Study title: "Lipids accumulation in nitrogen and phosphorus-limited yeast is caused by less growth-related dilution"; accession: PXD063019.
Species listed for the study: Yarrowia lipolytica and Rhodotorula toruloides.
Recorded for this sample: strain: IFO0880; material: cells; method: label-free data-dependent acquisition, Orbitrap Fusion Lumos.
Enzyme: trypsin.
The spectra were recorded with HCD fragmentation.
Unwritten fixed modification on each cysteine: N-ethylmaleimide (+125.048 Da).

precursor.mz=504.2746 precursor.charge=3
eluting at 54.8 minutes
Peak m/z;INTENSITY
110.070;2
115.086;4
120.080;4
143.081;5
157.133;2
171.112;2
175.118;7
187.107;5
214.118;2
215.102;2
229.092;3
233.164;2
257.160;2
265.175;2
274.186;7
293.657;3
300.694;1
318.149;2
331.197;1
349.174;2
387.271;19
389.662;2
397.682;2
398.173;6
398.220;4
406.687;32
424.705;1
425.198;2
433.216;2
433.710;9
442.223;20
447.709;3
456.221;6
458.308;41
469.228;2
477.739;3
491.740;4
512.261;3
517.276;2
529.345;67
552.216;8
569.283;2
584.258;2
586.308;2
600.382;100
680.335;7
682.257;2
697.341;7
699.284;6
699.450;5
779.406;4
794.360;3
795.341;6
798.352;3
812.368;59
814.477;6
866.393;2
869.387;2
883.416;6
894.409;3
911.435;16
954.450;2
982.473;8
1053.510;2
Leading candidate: LFHNGQDVAAALVR - 99%
Calculated mass: 1509.8052 Da | Mass error: -2.1 ppm | Intensity explained: 82% | Backbone bonds with an ion: 11 of 13 | Neutral mass: 1509.802 Da
Peak labels:
175.12 → y1
274.19 → y2
387.27 → y3
458.31 → y4
529.35 → y5
265.18 → y5^2
600.38 → y6
300.69 → y6^2
699.45 → y7
814.48 → y8
398.22 → b3
512.26 → b4
569.28 → b5
697.34 → b6
349.17 → b6^2
812.37 → b7
406.69 → b7^2
911.44 → b8
456.22 → b8^2
982.47 → b9
491.74 → b9^2
1053.51 → b10
257.16 → y2-NH3
794.36 → b7-H2O
795.34 → b7-NH3
397.68 → b7-H2O^2
398.17 → b7-NH3^2
894.41 → b8-NH3
447.71 → b8-NH3^2
233.16 → a2
115.09 → internal-AA-CO
143.08 → internal-AA
171.11 → internal-VA
187.11 → internal-DV-CO
214.12 → internal-AAA
215.10 → internal-DV
110.07 → immonium H
120.08 → immonium F